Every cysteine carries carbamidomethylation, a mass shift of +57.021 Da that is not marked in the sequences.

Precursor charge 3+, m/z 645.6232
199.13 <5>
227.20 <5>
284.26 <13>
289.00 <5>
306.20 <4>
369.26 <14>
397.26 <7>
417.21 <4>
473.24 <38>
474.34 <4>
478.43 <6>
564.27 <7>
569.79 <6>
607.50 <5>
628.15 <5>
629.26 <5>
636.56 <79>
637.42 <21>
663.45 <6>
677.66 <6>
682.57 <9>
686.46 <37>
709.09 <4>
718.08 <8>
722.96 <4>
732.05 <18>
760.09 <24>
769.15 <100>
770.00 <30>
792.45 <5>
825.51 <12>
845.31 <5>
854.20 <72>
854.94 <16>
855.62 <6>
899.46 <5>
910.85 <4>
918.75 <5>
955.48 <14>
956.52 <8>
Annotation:
y4: 473.24
y13(2+): 686.46
y14(2+) +F: 760.09
y15(2+) +M: 825.51
b4: 417.21
b5 +F: 564.27
b13(2+): 682.57
b14(2+) +V: 732.05
b14-H2O(2+): 722.96
y4 iso1: 474.34
ID: VGEMFPDKDDGN(+0.98)GVPNSR - 0.80
Measured neutral mass: 1933.848 Da

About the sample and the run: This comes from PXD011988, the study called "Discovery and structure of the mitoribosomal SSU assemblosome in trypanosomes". The sample originates from Trypanosoma brucei brucei TREU927. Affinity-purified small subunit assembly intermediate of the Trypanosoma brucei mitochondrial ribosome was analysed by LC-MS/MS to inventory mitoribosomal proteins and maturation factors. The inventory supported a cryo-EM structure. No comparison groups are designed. Conditions of this sample: strain: TREU927; material: affinity-purified mitoribosomal small subunit assembly intermediate. Enzyme used for proteolysis: trypsin. For these measurements the instrument was LTQ Orbitrap Elite. Fragment m/z values are accurate only to about 0.5.